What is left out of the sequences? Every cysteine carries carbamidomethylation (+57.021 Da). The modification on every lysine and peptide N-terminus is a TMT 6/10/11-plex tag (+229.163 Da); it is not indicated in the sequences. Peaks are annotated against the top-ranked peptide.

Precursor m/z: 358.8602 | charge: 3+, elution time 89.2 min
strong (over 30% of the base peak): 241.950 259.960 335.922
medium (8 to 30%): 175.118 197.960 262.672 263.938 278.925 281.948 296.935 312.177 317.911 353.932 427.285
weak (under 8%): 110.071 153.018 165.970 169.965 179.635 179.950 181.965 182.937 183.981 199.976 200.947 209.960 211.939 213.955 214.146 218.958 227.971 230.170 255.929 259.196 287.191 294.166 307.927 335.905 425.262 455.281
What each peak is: 110.071 = H immonium | 175.118 = y1 | 230.170 = intact tag | 259.196 = a1 | 287.191 = b1 | 294.166 = y2-H2O | 312.177 = y2 | 425.262 = y3 | 455.281 = b3-H3PO4
ID: GVS[+79.9663]PLHR 0.90
Precursor error: +0.2 ppm | Share of listed intensity explained: 11% | Cleavages seen: 4 of 6 | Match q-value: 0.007 | Protein's organism: Chlamydomonas reinhardtii | Residues whose order the peaks leave open: V2-P4

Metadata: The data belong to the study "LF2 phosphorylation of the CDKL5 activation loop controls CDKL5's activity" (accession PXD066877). The specimen is from Chlamydomonas reinhardtii. Conditions of this sample: method: TMT 6-plex, Q Exactive Plus. Proteolysis: trypsin. The fragmentation method was HCD.